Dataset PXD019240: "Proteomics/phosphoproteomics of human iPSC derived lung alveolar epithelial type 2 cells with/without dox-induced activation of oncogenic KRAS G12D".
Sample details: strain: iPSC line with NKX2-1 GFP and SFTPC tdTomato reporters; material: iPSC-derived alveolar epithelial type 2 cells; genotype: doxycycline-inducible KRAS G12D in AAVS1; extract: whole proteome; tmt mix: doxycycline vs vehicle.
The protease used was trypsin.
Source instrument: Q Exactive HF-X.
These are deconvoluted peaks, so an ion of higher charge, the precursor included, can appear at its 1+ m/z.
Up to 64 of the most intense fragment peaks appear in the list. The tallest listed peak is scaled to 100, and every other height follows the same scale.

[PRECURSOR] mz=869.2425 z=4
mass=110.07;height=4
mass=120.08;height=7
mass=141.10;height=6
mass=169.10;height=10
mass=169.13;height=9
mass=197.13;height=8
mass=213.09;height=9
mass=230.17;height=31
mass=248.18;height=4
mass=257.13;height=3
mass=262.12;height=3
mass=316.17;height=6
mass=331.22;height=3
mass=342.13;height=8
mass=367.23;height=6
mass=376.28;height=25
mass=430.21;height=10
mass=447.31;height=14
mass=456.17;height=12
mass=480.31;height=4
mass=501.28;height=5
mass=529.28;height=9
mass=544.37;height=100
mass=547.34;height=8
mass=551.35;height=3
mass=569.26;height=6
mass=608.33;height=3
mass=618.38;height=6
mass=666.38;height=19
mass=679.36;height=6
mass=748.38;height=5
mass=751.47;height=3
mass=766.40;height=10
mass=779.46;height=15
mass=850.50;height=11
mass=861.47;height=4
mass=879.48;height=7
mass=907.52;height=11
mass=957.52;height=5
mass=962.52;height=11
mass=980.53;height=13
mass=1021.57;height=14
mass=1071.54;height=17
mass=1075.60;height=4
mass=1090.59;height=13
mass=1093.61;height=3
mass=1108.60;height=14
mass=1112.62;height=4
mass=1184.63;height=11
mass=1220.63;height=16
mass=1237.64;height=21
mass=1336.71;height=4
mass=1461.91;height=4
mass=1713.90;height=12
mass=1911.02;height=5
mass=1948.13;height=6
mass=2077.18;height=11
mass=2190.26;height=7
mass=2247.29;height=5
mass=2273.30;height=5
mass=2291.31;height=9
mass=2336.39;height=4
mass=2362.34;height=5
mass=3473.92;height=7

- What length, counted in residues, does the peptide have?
  A total of 25 residues.

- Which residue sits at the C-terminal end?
  K, that is, lysine.

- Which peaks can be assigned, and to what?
  544.37: y3
230.17: intact tag
376.28: y1
447.31: y2
980.53: b7
456.17: internal PDEN
2077.18: b14
962.52: b7-18
766.40: b5
2291.31: b16
342.13: internal PDE
879.48: b6
2190.26: b15
679.36: b4
1948.13: b13
569.26: internal PDENI
2362.34: b17
2273.30: b16-18
748.38: b5-18
861.47: b6-18
1112.62: y8
1075.60: b8-18
331.22: b1
608.33: b3
1093.61: b8

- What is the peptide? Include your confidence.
  (+229.16)-TYNASITLQQQLK(+229.16)ELTAPDENIPAK(+229.16) (99%)

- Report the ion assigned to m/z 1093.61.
  m/z 1093.61 is labelled b8, which refers to the first 8 residues (TYNASITL), charge 1+.

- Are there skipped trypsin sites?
  The peptide has 1, after K13.